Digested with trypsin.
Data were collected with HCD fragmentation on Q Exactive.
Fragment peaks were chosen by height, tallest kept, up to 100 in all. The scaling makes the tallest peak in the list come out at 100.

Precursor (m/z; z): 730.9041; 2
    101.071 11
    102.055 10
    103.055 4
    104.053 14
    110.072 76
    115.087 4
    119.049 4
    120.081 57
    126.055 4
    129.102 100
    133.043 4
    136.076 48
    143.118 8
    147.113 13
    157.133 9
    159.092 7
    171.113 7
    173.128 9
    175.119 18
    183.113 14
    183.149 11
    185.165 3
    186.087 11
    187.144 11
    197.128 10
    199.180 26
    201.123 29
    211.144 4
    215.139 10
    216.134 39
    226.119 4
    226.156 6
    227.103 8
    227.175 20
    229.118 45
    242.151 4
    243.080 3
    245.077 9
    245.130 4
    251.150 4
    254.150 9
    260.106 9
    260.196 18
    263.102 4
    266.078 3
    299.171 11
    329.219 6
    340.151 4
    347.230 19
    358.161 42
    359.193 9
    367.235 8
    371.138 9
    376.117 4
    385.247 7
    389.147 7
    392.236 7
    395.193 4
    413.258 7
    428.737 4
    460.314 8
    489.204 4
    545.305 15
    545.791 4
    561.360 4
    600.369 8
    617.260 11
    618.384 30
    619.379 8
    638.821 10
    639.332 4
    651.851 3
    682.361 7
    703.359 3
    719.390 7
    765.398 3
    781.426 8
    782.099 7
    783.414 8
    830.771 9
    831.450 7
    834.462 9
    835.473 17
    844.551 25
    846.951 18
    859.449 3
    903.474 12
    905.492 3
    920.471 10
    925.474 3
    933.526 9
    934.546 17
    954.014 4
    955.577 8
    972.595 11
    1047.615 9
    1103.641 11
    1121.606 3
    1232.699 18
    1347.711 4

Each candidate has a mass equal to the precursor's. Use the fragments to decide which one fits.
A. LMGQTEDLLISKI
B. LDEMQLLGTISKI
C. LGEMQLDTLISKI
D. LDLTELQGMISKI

Option B: LDEMQLLGTISKI.

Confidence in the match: high
Peak assignments: 260.196 y2, 347.230 y3, 460.314 y4, 561.360 y5, 618.384 y6, 844.551 y8, 972.595 y9, 1103.641 y10, 1232.699 y11, 1347.711 y12, 229.118 b2, 358.161 b3, 489.204 b4, 617.260 b5, 329.219 y3-18, 600.369 y6-18, 955.577 y9-17, 340.151 b3-18, 201.123 a2, 359.193 GTIS internal, 371.138 EMQ-18 internal, 376.117 DEM internal, 385.247 LLGT internal, 389.147 EMQ internal, 101.071 immonium Q, 102.055 immonium E, 104.053 immonium M